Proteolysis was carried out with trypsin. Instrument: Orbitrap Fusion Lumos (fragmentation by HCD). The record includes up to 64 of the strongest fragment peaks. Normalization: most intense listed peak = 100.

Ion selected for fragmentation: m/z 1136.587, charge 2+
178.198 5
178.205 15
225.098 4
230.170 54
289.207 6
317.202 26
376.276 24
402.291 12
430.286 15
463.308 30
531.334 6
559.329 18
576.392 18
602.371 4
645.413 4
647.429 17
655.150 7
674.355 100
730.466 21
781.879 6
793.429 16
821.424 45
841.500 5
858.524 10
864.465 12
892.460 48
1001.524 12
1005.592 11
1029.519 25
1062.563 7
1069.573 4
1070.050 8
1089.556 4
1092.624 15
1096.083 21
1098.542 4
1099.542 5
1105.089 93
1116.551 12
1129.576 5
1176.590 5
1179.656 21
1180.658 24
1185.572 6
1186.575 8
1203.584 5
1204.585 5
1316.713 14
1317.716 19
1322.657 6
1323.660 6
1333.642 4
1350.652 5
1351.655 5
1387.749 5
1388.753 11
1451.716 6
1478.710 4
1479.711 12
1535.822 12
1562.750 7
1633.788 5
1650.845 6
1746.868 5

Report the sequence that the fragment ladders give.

The precursor appears at m/z 1136.587 with charge 2+; its neutral mass is 2271.159 Da.

The y ladder begins at 19.018 (water plus a proton) and is read from the C-terminus:
y1 376.276: +357.258 = K(+229.16)
y2 463.308: +87.032 = S
y3 576.392: +113.084 = L/I
y4 647.429: +71.037 = A
How far from the last y ion to MH+? 1624.74 = unidentified residues

b series, reading in from the N-terminus, initial value a proton (1.007):
b1 317.202: +316.195 = S with the terminal +229.16
b2 430.286: +113.084 = L/I
b3 559.329: +129.043 = E
b4 674.355: +115.026 = D
b5 821.424: +147.069 = F
b6 892.460: +71.036 = A
b7 1029.519: +137.059 = H
b8 1116.551: +87.032 = S
b9 1203.584: +87.033 = S
b10 1350.652: +147.068 = F
b11 1478.710: +128.058 = Q

Between the cleavages of b 1478.710 and y 647.429, by the precursor mass: 147.03 = M(+15.99)

The peptide matched here is (tmt)-SIEDFAHSSFQM(ox)ALSK(tmt); its mass is calculated as 2271.161 Da. Caveat: nothing in these steps tells L from I.

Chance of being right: 99%
Fragment assignments:
225.098	internal-HS
230.170	cleaved tag
289.207	a(1)
317.202	b(1)
376.276	y(1)
402.291	a(2)
430.286	b(2)
463.308	y(2)
531.334	a(3)
559.329	b(3)
576.392	y(3)
647.429	y(4)
674.355	b(4)
730.466	y(5)-CH4SO
793.429	a(5)
821.424	b(5)
858.524	y(6)-CH4SO
864.465	a(6)
892.460	b(6)
1001.524	a(7)
1005.592	y(7)-CH4SO
1029.519	b(7)
1092.624	y(8)-CH4SO
1098.542	b(8)-H2O
1099.542	b(8)-H2O isotope
1116.551	b(8)
1179.656	y(9)-CH4SO
1180.658	y(9)-CH4SO isotope
1185.572	b(9)-H2O
1186.575	b(9)-H2O isotope
1203.584	b(9)
1204.585	b(9) isotope
1316.713	y(10)-CH4SO
1317.716	y(10)-CH4SO isotope
1322.657	a(10)
1323.660	a(10) isotope
1350.652	b(10)
1351.655	b(10) isotope
1387.749	y(11)-CH4SO
1478.710	b(11)